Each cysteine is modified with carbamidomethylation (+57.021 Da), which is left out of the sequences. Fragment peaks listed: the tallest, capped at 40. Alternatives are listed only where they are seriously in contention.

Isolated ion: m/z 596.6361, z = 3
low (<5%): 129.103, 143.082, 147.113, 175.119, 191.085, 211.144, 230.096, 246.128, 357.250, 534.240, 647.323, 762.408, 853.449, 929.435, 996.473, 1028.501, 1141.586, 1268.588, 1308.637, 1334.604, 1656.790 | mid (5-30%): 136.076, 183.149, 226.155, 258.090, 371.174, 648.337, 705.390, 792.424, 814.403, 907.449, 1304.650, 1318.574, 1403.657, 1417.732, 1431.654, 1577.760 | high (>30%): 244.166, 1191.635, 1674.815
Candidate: LPCIYLVDSGGAYLPK, carrying a sodium ion in place of a proton (+21.982 Da) at an undetermined site - strong
Neutral mass: 1786.886 Da
Ion assignments:
1674.815: y15
244.166: y2
1577.760: y14
1431.654: b13
1417.732: y13
1304.650: y12
136.076: imm(Y)
1403.657: a13
258.090: int(PC)
371.174: b3
226.155: y2-H2O
705.390: y7
792.424: y8
183.149: a2
647.323: b5
129.103: y1-H2O
929.435: y9
1268.588: b12
1656.790: y15-H2O
147.113: y1
357.250: y3
211.144: b2
534.240: int(PCIY)
230.096: int(PC-CO)
1028.501: y10
1141.586: y11

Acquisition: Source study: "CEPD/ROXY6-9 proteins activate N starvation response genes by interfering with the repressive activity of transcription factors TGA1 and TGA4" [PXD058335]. The biological material was derived from Arabidopsis thaliana. Conditions of this sample: strain: Col-0; material: root; treatment: biotin 150 µM, 1 h; extract: streptavidin pull-down of biotinylated proteins. Digest: trypsin. Analysis was carried out on Q Exactive HF. These are deconvoluted peaks, so an ion of higher charge, the precursor included, can appear at its 1+ m/z.